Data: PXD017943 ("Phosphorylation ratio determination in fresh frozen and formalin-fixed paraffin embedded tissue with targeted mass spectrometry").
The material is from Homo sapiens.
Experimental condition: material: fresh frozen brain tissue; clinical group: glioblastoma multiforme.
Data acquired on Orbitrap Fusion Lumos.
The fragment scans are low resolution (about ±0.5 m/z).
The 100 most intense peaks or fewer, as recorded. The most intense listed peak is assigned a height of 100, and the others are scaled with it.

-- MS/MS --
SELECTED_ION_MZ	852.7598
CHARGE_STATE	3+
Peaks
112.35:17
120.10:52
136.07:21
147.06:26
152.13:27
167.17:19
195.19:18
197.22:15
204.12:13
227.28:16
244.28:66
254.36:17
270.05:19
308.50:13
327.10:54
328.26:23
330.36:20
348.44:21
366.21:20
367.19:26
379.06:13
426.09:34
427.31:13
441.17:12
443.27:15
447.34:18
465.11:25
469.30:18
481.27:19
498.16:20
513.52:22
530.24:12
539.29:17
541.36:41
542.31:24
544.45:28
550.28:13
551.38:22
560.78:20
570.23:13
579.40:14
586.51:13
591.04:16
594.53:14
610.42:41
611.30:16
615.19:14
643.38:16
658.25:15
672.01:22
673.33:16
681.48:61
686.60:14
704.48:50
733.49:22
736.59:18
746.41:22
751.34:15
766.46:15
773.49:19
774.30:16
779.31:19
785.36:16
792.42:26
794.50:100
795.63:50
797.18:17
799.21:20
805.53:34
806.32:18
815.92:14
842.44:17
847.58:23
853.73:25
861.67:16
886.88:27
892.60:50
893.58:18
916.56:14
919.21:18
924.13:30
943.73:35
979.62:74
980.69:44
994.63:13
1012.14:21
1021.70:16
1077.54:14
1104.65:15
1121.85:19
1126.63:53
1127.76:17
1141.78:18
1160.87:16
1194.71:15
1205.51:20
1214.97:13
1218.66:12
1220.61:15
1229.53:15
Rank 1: AS[+79.9663]LLDQALPNDVLFSSTYPSLPK
Match probability: 99%
Elemental formula: C113H179N26O39P
Mass error: +0.6 ppm
Matched intensity: 34%
Cleavages seen: 10 of 22
Protein: Signal-induced proliferation-associated 1-like protein 1 (SIPA1L1, O43166)
Protein positions: 1602-1624
Species: Homo sapiens
Neutral mass: 2555.258 Da
Fragment annotation:
b8-H3PO4+: 794.50
y9+: 979.62
y2+: 244.28
b7-H3PO4+: 681.48
y10+: 1126.63
immonium F: 120.10
y6+: 704.48
b8-H3PO4+ isotope: 795.63
y8+: 892.60
y9+ isotope: 980.69
y5+: 541.36
y7+: 805.53
y1+: 147.06
immonium Y: 136.07
b7+: 779.31
y8+ isotope: 893.58
y10+ isotope: 1127.76
b11+: 1218.66